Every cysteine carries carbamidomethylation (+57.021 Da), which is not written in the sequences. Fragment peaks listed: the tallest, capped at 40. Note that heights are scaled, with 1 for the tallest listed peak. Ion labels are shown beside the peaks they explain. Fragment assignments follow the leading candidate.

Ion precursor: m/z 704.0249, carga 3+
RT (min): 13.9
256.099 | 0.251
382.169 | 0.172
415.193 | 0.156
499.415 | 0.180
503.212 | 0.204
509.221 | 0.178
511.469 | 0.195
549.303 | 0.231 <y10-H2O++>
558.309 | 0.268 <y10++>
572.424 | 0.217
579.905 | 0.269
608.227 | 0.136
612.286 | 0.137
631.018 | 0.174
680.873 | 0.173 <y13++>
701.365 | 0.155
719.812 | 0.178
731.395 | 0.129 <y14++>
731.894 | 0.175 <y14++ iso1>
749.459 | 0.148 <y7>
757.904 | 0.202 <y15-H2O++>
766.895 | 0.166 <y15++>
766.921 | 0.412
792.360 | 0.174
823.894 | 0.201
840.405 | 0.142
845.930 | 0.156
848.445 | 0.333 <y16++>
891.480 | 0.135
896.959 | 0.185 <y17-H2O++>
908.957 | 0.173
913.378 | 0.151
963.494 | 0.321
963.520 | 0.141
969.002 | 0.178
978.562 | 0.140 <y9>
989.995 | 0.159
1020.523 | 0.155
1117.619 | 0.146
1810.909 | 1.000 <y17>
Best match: ADIDYATSSAHTQYGVIGIK, probable, 90%
Formula: C93H144N24O32 | Calculated mass: 2109.0378 Da | Bond coverage: 8 of 19 | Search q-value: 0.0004

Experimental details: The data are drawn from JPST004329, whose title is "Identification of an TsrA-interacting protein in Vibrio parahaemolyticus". The sample: organism: Vibrio parahaemolyticus; strain: RIMD2210633. The protein sample was treated with trypsin for digestion.